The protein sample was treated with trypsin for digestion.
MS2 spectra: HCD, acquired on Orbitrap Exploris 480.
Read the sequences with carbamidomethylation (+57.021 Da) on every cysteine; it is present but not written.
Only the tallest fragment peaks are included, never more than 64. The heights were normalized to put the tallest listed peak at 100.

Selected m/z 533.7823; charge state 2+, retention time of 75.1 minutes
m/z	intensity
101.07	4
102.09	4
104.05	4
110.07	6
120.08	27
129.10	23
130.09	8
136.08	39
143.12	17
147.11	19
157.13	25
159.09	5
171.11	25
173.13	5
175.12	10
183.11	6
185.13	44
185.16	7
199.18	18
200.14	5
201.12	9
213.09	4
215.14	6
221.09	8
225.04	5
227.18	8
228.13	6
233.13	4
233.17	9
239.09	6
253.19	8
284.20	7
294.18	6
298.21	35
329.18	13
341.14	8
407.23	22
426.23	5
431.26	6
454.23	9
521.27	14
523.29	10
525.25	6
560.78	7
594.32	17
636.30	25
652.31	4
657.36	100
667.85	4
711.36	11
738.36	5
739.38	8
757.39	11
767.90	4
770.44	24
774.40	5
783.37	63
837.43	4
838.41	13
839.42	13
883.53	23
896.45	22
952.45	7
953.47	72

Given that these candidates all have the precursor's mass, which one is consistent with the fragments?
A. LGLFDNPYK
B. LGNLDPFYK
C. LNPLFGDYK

A. In terms of matched b and y ions, the counts are 11 for A, 5 for B and 5 for C.

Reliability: firm, 99%
Peak annotations: {"y8": 953.47, "y6": 783.37, "Y immonium": 136.08, "F immonium": 120.08, "y5": 636.30, "b2": 171.11, "y1-H2O": 129.10, "y7": 896.45, "y3": 407.23, "y1": 147.11, "a2": 143.12, "y4": 521.27, "b7": 757.39, "y1-NH3": 130.09, "b7-H2O": 739.38, "b3": 284.20, "b4": 431.26}
Probable second peptide in the scan: LALLPENIGK [z=2] - b2 185.13, b3 298.21, y6 657.36, y7 770.44, y8 883.53